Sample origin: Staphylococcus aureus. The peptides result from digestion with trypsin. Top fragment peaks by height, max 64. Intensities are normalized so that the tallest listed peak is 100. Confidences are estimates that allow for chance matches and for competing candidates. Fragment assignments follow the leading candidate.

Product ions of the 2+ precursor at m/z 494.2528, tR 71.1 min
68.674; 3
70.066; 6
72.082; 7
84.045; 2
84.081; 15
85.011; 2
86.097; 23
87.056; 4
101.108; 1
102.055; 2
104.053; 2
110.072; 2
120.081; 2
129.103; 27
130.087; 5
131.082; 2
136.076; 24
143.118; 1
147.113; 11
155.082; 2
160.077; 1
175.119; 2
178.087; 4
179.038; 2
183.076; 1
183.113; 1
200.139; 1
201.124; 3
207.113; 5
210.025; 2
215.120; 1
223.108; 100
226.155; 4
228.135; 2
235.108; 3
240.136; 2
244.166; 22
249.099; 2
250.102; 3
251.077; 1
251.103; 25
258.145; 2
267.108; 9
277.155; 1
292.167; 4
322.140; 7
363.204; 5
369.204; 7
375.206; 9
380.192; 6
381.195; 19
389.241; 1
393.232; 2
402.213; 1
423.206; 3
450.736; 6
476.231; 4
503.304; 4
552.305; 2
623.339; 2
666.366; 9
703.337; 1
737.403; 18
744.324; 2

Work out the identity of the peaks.
y1 at 147.113; y2 at 244.166; y3 at 375.206; y4 at 503.304; y5 at 666.366; y6 at 737.403; y6^2 at 369.204; y7^2 at 450.736; b2 at 251.103; b3 at 322.140; y1-18 at 129.103; y1-17 at 130.087; y2-18 at 226.155; a2 at 223.108; int YA-28 at 207.113; int YA at 235.108; int YK at 292.167; int AYK at 363.204; int YKM at 423.206; P immonium at 70.066; K-17 immonium at 84.081; K immonium at 101.108; M immonium at 104.053; Y immonium at 136.076

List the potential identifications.
SYAYKMPK
How sure: 99%

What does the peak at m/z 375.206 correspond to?
You are looking at y3 at m/z 375.206, which corresponds to the last 3 residues (MPK), charge 1+.

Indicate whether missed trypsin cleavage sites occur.
1 altogether: after K5.